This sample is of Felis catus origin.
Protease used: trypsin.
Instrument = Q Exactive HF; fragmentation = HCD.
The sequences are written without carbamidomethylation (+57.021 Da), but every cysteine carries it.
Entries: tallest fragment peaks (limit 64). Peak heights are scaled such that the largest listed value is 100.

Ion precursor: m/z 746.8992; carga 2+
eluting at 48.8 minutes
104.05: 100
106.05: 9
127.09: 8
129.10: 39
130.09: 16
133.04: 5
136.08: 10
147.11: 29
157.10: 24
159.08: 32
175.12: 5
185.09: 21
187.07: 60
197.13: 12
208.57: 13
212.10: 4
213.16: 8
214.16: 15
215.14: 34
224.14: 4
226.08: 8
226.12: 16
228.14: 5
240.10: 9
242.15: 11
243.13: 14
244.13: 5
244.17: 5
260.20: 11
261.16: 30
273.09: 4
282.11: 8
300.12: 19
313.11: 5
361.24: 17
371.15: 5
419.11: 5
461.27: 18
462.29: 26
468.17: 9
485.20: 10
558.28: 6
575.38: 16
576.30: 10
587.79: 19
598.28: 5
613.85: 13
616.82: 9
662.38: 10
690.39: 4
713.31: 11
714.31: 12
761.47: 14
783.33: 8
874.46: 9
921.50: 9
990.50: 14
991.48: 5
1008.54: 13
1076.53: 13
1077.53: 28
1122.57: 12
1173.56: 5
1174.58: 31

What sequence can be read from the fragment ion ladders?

The precursor has m/z 746.8992 and charge 2+, which gives a neutral mass of 1491.784 Da.

y series from the C-terminal end, starting value H2O + H+ (19.018):
y1 147.11: +128.09 = K
y2 260.20: +113.09 = L/I
y3 361.24: +101.04 = T
y4 462.29: +101.05 = T
y5 575.38: +113.09 = L/I
y(n) 761.47: +186.09 = a mass that would fit W, or S + V
y(n) 921.50: +160.03 = C(+57.02)
y(n) 1008.54: +87.04 = S
y(n) 1122.57: +114.03 = N
Final y -> MH+: 370.22 = a gap, not read here

Putting the steps together: [370.22]NSC[186.09]LTTLK. This is not a full sequence. Any L could be I.

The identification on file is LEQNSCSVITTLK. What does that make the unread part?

370.22 Da is LEQ, whose residues add up to 370.185.
186.09 Da is SV, whose residues add up to 186.100.
The peptide's calculated mass is 1491.760 Da.

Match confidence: 90%
Peak assignments: 129.10 -> y1-H2O, 130.09 -> y1-NH3, 133.04 -> imm(C(cam)), 147.11 -> y1, 215.14 -> a2, 243.13 -> b2, 260.20 -> y2, 361.24 -> y3, 462.29 -> y4, 575.38 -> y5, 616.82 -> y11-H2O++, 761.47 -> y7, 921.50 -> y8, 1008.54 -> y9, 1122.57 -> y10